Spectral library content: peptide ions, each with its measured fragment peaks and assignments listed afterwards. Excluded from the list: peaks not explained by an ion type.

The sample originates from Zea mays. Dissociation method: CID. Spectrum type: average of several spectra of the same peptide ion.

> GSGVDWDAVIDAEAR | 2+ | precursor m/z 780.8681
[273.151, 19] [a4],
[301.146, 17] [b4],
[416.171, 24] [b5],
[446.229, 15] [y4],
[561.253, 49] [y5],
[574.253, 16] [a6],
[584.236, 15] [b6-H2O],
[602.247, 38] [b6],
[674.336, 100] [y6],
[699.266, 15] [b7-H2O],
[717.273, 29] [b7],
[760.309, 7] [a8],
[770.301, 14] [b8-H2O],
[771.852, 28] [precursor-H2O++],
[773.404, 67] [y7],
[788.310, 25] [b8],
[844.440, 66] [y8],
[869.366, 11] [b9-H2O],
[887.376, 26] [b9],
[959.466, 88] [y9],
[1000.458, 14] [b10],
[1145.546, 33] [y10],
[1260.569, 41] [y11]
Assignment confidence: 99%